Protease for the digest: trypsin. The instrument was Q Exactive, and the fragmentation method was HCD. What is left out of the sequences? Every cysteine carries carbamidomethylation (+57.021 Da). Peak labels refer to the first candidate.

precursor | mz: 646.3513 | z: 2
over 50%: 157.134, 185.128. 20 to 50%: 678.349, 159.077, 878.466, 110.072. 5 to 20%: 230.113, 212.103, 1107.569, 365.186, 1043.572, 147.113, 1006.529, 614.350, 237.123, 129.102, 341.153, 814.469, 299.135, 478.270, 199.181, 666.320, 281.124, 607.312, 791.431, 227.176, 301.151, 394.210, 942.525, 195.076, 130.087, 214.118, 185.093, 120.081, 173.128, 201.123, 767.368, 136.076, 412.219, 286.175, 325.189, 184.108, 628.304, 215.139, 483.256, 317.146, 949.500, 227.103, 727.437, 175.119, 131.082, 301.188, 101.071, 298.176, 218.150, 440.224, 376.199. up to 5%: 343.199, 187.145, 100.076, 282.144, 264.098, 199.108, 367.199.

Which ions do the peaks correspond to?
147.113	y1 +K
218.150	y2 +A
365.186	y3 +M[Oxidation]
478.270	y4 +I
607.312	y5 +E
678.349	y6 +A
791.431	y7 +L
878.466	y8 +S
949.500	y9 +A
1006.529	y10 +G
1107.569	y11 +T
185.128	b2 +AI
286.175	b3 +T
343.199	b4 +G
614.350	b7 +ASL
129.102	y1-H2O
130.087	y1-NH3
201.123	y2-NH3
301.188	y3-CH4SO
727.437	y7-CH4SO
814.469	y8-CH4SO
942.525	y10-CH4SO
1043.572	y11-CH4SO
325.189	b4-H2O
483.256	b6-H2O
157.134	a2
131.082	internal TG-CO
159.077	internal TG
187.145	internal IT-CO
212.103	internal TGA-H2O
215.139	internal IT
230.113	internal TGA
317.146	internal TGAS

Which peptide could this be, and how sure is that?
  AITGASLAEIM[Oxidation]AK [confident, 99%]

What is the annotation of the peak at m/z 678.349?
The ion observed at m/z 678.349 is y6. It represents the last 6 residues (AEIMAK), charge 1+.

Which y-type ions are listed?
y1, y2, y3, y4, y5, y6, y7, y8, y9, y10 and y11.

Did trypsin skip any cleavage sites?
There are none.